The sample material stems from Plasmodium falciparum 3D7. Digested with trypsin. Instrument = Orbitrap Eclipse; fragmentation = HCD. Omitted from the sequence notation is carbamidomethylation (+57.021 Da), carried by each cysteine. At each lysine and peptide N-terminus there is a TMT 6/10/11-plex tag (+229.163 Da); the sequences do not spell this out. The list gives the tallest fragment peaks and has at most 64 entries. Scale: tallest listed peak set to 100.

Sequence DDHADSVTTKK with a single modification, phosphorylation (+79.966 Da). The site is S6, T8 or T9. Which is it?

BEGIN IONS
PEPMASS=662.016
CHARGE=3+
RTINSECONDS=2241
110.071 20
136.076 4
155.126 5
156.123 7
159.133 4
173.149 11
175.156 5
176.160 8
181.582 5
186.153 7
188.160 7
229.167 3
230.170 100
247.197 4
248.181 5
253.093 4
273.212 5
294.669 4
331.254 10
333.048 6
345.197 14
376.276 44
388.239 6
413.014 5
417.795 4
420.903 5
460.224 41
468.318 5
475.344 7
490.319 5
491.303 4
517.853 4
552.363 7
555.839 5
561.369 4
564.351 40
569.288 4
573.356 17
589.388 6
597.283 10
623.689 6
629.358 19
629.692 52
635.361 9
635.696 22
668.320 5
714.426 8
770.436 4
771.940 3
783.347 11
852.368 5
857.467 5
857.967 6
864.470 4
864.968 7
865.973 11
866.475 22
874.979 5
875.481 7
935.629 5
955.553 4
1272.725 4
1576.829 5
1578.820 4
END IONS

What is seen for y4²⁺ at 468.318, y5²⁺ at 517.853 and y4 at 935.629 fits S6 and does not fit T8. ion(s): y4²⁺ at 468.318, y5²⁺ at 517.853 and y4 at 935.629 | fits: S6 | does not fit: T9. S6 bears the modification, and the peptide is DDHADS[Phospho]VTTKK.

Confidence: 99%
What each peak is: {"H immonium": 110.071, "tag ion": 230.170, "b1": 345.197, "y1": 376.276, "y3²⁺": 417.795, "b2": 460.224, "y4²⁺": 468.318, "y5²⁺": 517.853, "y6-H3PO4²⁺": 552.363, "a3": 569.288, "b3": 597.283, "prec-H3PO4³⁺": 629.358, "b4": 668.320, "b5": 783.347, "b6-H3PO4": 852.368, "y4": 935.629}